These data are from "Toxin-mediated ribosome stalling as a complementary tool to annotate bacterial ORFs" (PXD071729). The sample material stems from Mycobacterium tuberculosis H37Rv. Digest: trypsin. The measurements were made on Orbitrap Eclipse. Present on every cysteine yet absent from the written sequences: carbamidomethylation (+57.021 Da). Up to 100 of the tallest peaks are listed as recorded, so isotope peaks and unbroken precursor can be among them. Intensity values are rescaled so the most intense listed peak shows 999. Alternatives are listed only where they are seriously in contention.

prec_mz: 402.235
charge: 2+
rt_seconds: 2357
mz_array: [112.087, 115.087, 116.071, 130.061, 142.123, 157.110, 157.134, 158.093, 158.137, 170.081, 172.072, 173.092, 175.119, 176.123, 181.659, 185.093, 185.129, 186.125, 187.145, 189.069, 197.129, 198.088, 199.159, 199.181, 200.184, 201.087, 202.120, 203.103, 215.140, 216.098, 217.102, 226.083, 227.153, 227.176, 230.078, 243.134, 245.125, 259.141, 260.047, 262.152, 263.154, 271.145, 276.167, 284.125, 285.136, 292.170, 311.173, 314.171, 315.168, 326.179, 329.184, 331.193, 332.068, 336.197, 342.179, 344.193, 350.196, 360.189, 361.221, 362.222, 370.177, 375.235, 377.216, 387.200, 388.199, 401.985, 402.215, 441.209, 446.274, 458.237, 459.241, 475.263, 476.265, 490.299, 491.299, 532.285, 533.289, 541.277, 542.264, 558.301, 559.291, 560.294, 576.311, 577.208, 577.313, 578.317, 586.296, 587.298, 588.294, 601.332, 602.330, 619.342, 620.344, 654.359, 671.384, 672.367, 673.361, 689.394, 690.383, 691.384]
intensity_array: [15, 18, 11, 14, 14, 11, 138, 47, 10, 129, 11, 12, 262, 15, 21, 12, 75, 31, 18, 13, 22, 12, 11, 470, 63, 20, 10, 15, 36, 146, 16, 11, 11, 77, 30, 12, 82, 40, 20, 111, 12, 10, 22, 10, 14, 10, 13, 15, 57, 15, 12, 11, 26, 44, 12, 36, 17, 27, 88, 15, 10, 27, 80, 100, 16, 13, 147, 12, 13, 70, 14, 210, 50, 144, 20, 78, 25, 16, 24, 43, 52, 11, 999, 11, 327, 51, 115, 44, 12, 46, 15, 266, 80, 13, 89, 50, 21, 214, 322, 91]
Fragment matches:
y1 +R 175.12
y2 +T 276.17
y3 +T 377.22
y4 +L 490.30
y5 +E 619.34
y6 +A 690.38
b2 +LA 185.13
b3 +E 314.17
y1-H2O 157.11
y1-NH3 158.09
y2-NH3 259.14
y3-NH3 360.19
y5-H2O 601.33
y6-H2O 672.37
a2 157.13
imm R-NH3 112.09
a2 13C 158.14
y1 13C 176.12
y4 13C 491.30
y5-H2O 13C 602.33
y5 13C 620.34
y6 13C 691.38
Plausible peptides:
- LAELTTR (prob. 99%)
Mods: none | Molecular formula: C34H62N10O12 | Explained intensity: 28% | From protein: Chaperone protein ClpB (clpB, P9WPD1) | Precursor neutral mass: 802.455 Da | Order taken from the database: none
Another precursor seems to contribute: LLTNVSR (2+, m/z 401.74): b2 227.18, y2 262.15, y3 361.22, y4 475.26, y5 576.31, y6 689.39